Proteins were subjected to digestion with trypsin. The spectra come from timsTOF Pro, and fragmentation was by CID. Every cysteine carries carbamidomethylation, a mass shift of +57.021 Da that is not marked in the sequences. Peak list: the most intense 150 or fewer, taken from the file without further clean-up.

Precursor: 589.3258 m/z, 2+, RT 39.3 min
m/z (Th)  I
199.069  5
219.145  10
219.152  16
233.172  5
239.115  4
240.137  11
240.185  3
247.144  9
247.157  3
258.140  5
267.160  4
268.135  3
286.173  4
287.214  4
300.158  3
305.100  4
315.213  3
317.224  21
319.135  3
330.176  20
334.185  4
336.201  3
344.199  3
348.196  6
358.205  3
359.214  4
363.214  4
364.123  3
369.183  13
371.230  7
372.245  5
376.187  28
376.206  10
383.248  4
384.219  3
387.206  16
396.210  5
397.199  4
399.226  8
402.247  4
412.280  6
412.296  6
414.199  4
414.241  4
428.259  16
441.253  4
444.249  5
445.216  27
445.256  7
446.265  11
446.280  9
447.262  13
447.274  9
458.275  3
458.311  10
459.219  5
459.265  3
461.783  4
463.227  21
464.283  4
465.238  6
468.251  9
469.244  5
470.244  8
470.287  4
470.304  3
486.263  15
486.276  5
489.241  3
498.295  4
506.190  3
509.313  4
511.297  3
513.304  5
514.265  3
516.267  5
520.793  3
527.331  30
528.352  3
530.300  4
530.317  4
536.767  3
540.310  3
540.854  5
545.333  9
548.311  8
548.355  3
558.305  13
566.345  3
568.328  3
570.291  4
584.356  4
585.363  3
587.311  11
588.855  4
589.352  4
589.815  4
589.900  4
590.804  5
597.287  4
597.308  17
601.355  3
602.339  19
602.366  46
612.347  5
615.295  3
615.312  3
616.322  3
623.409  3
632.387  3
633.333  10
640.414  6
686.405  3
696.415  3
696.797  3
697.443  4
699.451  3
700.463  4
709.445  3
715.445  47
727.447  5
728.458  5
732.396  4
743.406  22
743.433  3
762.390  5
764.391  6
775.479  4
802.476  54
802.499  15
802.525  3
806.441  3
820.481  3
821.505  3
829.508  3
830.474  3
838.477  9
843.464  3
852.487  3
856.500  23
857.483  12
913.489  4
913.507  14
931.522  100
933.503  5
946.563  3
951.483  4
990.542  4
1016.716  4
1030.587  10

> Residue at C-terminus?
G, glycine.

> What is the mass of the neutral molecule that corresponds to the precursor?
The m/z less the proton mass (1.00728), all multiplied by 2, is 1176.637 Da.

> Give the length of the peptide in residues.
The peptide is 11 residues long.

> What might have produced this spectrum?
#1 FVESLGVEKIG 99%

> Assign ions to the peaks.
931.522 = y(9); 802.476 = y(8); 715.445 = y(7); 602.366 = y(6); 527.331 = y(5)-18; 376.187 = b(3); 445.216 = b(4)-18; 463.227 = b(4); 317.224 = y(3); 219.152 = a(2); 428.259 = y(4)-18; 486.263 = b(9)-18(2+); 913.507 = y(9)-18; 558.305 = b(5)-18; 446.265 = y(4); 633.333 = b(6); 1030.587 = y(10); 545.333 = y(5); 247.144 = b(2); 399.226 = int. LGVE; 371.230 = int. EKI; 348.196 = a(3); 697.443 = y(7)-18; 414.241 = int. GVEK; 732.396 = b(7); 584.356 = y(6)-18; 615.312 = b(6)-18; 470.304 = int. VEKI

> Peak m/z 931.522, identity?
Peak m/z 931.522 -> y(9): the last 9 residues (ESLGVEKIG), charge 1+.